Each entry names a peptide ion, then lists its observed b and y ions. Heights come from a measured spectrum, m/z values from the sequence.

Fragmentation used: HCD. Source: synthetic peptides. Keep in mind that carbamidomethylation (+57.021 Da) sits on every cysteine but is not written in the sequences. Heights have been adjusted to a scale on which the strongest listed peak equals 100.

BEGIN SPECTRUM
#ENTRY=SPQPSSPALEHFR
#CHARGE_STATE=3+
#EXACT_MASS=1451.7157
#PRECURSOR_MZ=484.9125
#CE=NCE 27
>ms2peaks
- 175.119; 3.00 = y1
- 185.092; 18.01 = b2
- 230.127; 3.00 = y3++
- 294.648; 2.00 = y4++
- 313.151; 7.00 = b3
- 322.187; 6.00 = y2
- 351.190; 4.00 = y5++
- 435.235; 30.00 = y7++
- 459.246; 13.00 = y3
- 478.751; 18.01 = y8++
- 522.267; 12.00 = y9++
- 570.793; 100.00 = y10++
- 584.267; 5.00 = b6
- 588.289; 17.00 = y4
- 634.823; 3.00 = y11++
- 701.373; 12.00 = y5
- 752.357; 5.00 = b8
- 772.410; 5.00 = y6
- 865.441; 1.00 = b9
- 869.463; 22.00 = y7
- 956.495; 6.00 = y8
- 1043.527; 7.00 = y9
END SPECTRUM

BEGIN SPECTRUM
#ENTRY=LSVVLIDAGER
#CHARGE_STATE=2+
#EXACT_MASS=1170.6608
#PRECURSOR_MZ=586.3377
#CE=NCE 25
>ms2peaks
- 201.123; 25.00 = b2
- 300.192; 28.00 = b3
- 361.183; 9.00 = y3
- 399.260; 40.99 = b4
- 432.220; 20.00 = y4
- 512.344; 15.00 = b5
- 547.247; 49.00 = y5
- 660.331; 85.01 = y6
- 773.415; 100.00 = y7
- 872.484; 62.99 = y8
- 971.552; 28.00 = y9
END SPECTRUM

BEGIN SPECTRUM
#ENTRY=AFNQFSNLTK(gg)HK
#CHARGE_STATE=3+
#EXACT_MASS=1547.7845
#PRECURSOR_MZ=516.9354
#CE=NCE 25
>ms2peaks
- 147.113; 2.00 = y1
- 219.113; 16.00 = b2
- 284.172; 3.00 = y2
- 314.182; 1.00 = y4++
- 333.156; 3.00 = b3
- 427.746; 2.00 = y6++
- 471.262; 8.00 = y7++
- 526.310; 3.00 = y3
- 544.796; 22.00 = y8++
- 608.825; 17.00 = y9++
- 627.357; 7.00 = y4
- 665.847; 100.00 = y10++
- 739.381; 9.00 = y11++
- 854.484; 2.00 = y6
- 941.516; 6.00 = y7
- 1088.585; 7.00 = y8
END SPECTRUM

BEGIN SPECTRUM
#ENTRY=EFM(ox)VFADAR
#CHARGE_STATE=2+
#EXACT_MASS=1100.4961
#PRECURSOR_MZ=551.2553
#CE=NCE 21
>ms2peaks
- 175.119; 3.00 = y1
- 246.156; 23.00 = y2
- 277.118; 6.00 = b2
- 361.183; 20.00 = y3
- 413.200; 26.00 = y7++
- 424.154; 13.00 = b3
- 432.220; 48.00 = y4
- 486.734; 5.00 = y8++
- 523.222; 6.00 = b4
- 579.289; 100.00 = y5
- 670.291; 3.00 = b5
- 678.357; 46.00 = y6
- 741.328; 1.00 = b6
- 825.392; 18.99 = y7
- 856.355; 3.00 = b7
END SPECTRUM

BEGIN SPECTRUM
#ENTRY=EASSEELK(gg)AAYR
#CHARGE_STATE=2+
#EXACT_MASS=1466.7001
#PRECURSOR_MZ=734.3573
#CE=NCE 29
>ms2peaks
- 175.119; 22.00 = y1
- 201.087; 21.00 = b2
- 288.119; 8.00 = b3
- 338.182; 34.01 = y2
- 375.151; 3.00 = b4
- 409.219; 47.00 = y3
- 418.243; 5.00 = y6++
- 480.257; 100.00 = y4
- 482.764; 3.00 = y7++
- 504.194; 6.00 = b5
- 547.285; 5.00 = y8++
- 590.801; 14.00 = y9++
- 633.236; 9.00 = b6
- 634.318; 32.01 = y10++
- 669.836; 9.00 = y11++
- 722.394; 93.99 = y5
- 746.320; 5.00 = b7
- 835.478; 68.02 = y6
- 964.521; 79.98 = y7
- 988.458; 6.00 = b8
- 1059.495; 2.00 = b9
- 1093.564; 38.99 = y8
- 1130.532; 2.00 = b10
- 1180.596; 33.01 = y9
- 1267.628; 28.00 = y10
- 1293.596; 1.00 = b11
- 1338.665; 1.00 = y11
END SPECTRUM

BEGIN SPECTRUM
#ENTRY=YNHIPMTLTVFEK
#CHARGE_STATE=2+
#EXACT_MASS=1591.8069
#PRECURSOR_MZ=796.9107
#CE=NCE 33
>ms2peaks
- 147.113; 7.00 = y1
- 276.155; 4.00 = y2
- 278.114; 1.00 = b2
- 415.172; 100.00 = b3
- 423.224; 10.00 = y3
- 522.292; 7.00 = y4
- 528.257; 18.99 = b4
- 536.268; 1.00 = b9++
- 623.340; 7.00 = y5
- 658.358; 2.00 = y11++
- 736.424; 3.00 = y6
- 837.472; 4.00 = y7
- 968.512; 2.00 = y8
- 1065.565; 81.98 = y9
- 1170.598; 1.00 = b10
- 1178.649; 9.00 = y10
- 1315.708; 2.00 = y11
END SPECTRUM

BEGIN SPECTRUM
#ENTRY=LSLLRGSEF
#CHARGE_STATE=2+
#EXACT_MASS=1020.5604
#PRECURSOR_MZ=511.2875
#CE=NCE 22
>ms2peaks
- 166.086; 95.85 = y1
- 201.123; 87.50 = b2
- 295.129; 8.33 = y2
- 314.207; 12.50 = b3
- 411.229; 50.00 = y7++
- 427.292; 4.17 = b4
- 428.748; 45.83 = b8++
- 439.182; 8.33 = y4
- 454.745; 8.33 = y8++
- 583.393; 20.84 = b5
- 595.283; 33.33 = y5
- 708.367; 62.50 = y6
- 727.446; 20.84 = b7
- 821.452; 100.00 = y7
- 856.489; 75.00 = b8
- 908.484; 75.00 = y8
END SPECTRUM

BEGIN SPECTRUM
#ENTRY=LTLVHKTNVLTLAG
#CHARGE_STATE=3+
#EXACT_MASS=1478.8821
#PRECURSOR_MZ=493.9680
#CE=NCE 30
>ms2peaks
- 147.076; 100.00 = y2
- 215.139; 48.49 = b2
- 328.223; 11.11 = b3
- 427.292; 12.12 = b4
- 454.272; 8.08 = b8++
- 503.806; 31.32 = b9++
- 560.348; 39.40 = b10++
- 564.350; 9.09 = b5
- 610.872; 73.73 = b11++
- 667.414; 19.19 = b12++
- 793.493; 5.05 = b7
- 907.536; 15.15 = b8
- 1006.604; 22.22 = b9
- 1119.688; 10.10 = b10
- 1220.736; 7.07 = b11
END SPECTRUM

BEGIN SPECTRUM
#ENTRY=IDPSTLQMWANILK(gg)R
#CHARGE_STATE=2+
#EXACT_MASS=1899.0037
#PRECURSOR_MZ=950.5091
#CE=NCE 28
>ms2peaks
- 175.119; 8.00 = y1
- 417.257; 8.00 = y2
- 514.251; 7.00 = b5
- 530.341; 10.00 = y3
- 627.335; 11.00 = b6
- 643.425; 3.00 = y4
- 755.393; 10.00 = b7
- 757.468; 14.00 = y5
- 828.505; 26.00 = y6
- 836.454; 100.00 = y13++
- 886.434; 9.00 = b8
- 893.967; 8.00 = y14++
- 1014.584; 32.01 = y7
- 1072.513; 4.00 = b9
- 1145.625; 31.01 = y8
- 1273.683; 32.01 = y9
- 1386.767; 11.00 = y10
- 1487.815; 4.00 = y11
- 1574.847; 3.00 = y12
END SPECTRUM

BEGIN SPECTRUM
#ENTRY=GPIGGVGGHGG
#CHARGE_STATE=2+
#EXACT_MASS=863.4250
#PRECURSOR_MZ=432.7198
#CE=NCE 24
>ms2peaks
- 133.061; 4.00 = y2
- 155.081; 58.01 = b2
- 268.166; 24.00 = b3
- 270.120; 4.00 = y3
- 325.187; 11.00 = b4
- 327.141; 3.00 = y4
- 355.683; 5.00 = y9++
- 366.693; 4.00 = b9++
- 382.208; 3.00 = b5
- 384.163; 18.01 = y5
- 395.204; 3.00 = b10++
- 404.209; 15.00 = y10++
- 481.277; 5.00 = b6
- 483.231; 7.00 = y6
- 538.298; 1.00 = b7
- 540.253; 27.00 = y7
- 597.274; 100.00 = y8
- 710.358; 29.00 = y9
END SPECTRUM

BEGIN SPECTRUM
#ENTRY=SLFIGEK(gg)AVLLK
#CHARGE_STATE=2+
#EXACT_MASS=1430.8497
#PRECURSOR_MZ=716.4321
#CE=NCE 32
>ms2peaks
- 147.113; 12.00 = y1
- 201.123; 39.99 = b2
- 260.197; 11.00 = y2
- 348.192; 56.01 = b3
- 373.281; 13.00 = y3
- 457.787; 2.00 = y7++
- 461.276; 3.00 = b4
- 472.349; 7.00 = y4
- 486.298; 9.00 = y8++
- 518.297; 1.00 = b5
- 542.840; 18.99 = y9++
- 543.386; 7.00 = y5
- 616.374; 17.00 = y10++
- 672.916; 1.00 = y11++
- 785.524; 11.00 = y6
- 889.478; 1.00 = b7
- 914.567; 11.00 = y7
- 960.515; 1.00 = b8
- 971.588; 100.00 = y8
- 1059.583; 3.00 = b9
- 1084.672; 30.00 = y9
- 1172.667; 2.00 = b10
- 1231.741; 16.00 = y10
END SPECTRUM

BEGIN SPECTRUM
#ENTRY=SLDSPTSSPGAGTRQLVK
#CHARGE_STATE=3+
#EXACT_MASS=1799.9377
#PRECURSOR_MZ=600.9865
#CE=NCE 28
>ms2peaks
- 147.113; 4.00 = y1
- 201.123; 31.01 = b2
- 246.181; 2.00 = y2
- 316.150; 18.99 = b3
- 403.182; 11.00 = b4
- 513.806; 8.00 = y10++
- 557.322; 7.00 = y11++
- 600.838; 15.00 = y12++
- 651.362; 12.00 = y13++
- 699.889; 100.00 = y14++
- 743.405; 40.99 = y15++
- 800.918; 91.99 = y16++
- 1026.605; 11.00 = y10
- 1113.637; 3.00 = y11
- 1200.670; 2.00 = y12
END SPECTRUM

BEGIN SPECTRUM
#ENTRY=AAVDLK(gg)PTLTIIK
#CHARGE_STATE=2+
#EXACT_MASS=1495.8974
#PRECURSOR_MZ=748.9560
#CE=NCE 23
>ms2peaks
- 143.081; 4.00 = b2
- 147.113; 8.00 = y1
- 242.150; 5.00 = b3
- 260.197; 6.00 = y2
- 357.177; 13.00 = b4
- 373.281; 2.00 = y3
- 470.261; 18.99 = b5
- 474.329; 6.00 = y4
- 514.329; 4.00 = y8++
- 570.871; 18.99 = y9++
- 587.413; 2.00 = y5
- 619.361; 2.00 = b11++
- 628.385; 34.01 = y10++
- 677.919; 34.01 = y11++
- 712.399; 58.98 = b6
- 785.513; 100.00 = y7
- 1023.583; 3.00 = b9
- 1027.651; 35.01 = y8
- 1140.735; 10.00 = y9
- 1237.715; 5.00 = b11
- 1255.762; 13.00 = y10
- 1350.799; 3.00 = b12
END SPECTRUM

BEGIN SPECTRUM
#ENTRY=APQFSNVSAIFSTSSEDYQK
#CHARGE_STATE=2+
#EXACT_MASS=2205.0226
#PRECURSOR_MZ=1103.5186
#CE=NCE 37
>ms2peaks
- 147.113; 27.78 = y1
- 169.097; 61.13 = b2
- 275.171; 55.57 = y2
- 297.156; 58.35 = b3
- 438.235; 100.00 = y3
- 444.224; 50.00 = b4
- 531.256; 36.11 = b5
- 553.262; 77.78 = y4
- 682.304; 38.89 = y5
- 744.367; 33.33 = b7
- 769.336; 52.78 = y6
- 831.400; 19.45 = b8
- 856.368; 55.57 = y7
- 902.437; 13.89 = b9
- 957.416; 41.67 = y8
- 1044.448; 66.65 = y9
- 1191.516; 72.22 = y10
- 1304.600; 25.00 = y11
- 1375.638; 22.22 = y12
- 1462.670; 33.33 = y13
END SPECTRUM